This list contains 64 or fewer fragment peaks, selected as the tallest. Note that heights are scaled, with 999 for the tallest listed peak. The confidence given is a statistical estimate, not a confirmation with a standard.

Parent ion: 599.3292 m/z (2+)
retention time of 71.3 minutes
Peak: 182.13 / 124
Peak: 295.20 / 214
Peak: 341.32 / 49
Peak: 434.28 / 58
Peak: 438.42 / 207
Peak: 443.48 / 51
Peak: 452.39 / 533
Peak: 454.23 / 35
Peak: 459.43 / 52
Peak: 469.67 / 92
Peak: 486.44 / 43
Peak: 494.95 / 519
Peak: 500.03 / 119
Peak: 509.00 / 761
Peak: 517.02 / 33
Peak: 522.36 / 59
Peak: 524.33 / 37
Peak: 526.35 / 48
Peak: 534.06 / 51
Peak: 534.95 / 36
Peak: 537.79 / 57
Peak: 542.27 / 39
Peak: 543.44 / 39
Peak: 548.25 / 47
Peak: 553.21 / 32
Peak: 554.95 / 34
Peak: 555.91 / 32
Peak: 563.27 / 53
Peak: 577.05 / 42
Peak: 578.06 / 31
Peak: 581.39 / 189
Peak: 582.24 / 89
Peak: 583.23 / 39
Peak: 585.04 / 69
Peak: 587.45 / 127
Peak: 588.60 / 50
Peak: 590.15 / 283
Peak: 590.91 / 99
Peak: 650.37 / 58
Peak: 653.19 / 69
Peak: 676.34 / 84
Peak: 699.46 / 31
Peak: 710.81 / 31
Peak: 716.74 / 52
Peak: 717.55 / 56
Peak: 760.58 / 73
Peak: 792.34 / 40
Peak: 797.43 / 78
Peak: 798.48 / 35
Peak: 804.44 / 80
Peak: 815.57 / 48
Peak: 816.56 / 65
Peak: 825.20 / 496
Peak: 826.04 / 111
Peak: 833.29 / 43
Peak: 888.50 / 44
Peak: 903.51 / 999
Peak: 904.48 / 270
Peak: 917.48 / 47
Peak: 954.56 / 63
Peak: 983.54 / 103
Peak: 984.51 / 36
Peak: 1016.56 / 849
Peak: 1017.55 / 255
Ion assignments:
y1 +Y	182.13
y2 +I	295.20
y4 +KV	522.36
y5 +Q	650.37
y6 +F	797.43
y8 +DA	983.54
b5	548.25
b6 +Q	676.34
b7 +K	804.44
b8 +V	903.51
b8++	452.39
b9 +I	1016.56
b9++	509.00
parent-H2O++	590.15
y6 M+1	798.48
b8 M+1	904.48
y8 M+1	984.51
b9 M+1	1017.55
Likeliest peptide: ITDAFQKVIY
Estimated confidence: very high
Monoisotopic mass: 1196.6441 Da; Precursor mass error: -0.2 ppm; Bond coverage: 7 of 9; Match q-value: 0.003; Source protein: Collagen alpha-1(XV) chain (COL15A1, P39059); Location: 110-119

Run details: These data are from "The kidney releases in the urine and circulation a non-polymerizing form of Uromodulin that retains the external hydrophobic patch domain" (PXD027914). The sample is from Homo sapiens. Sample conditions: method: Orbitrap Fusion Lumos, chymotrypsin digest, CID. enzyme=chymotrypsin. Fragmentation | CID. Fragments were measured at unit resolution, so match them within 0.5 m/z.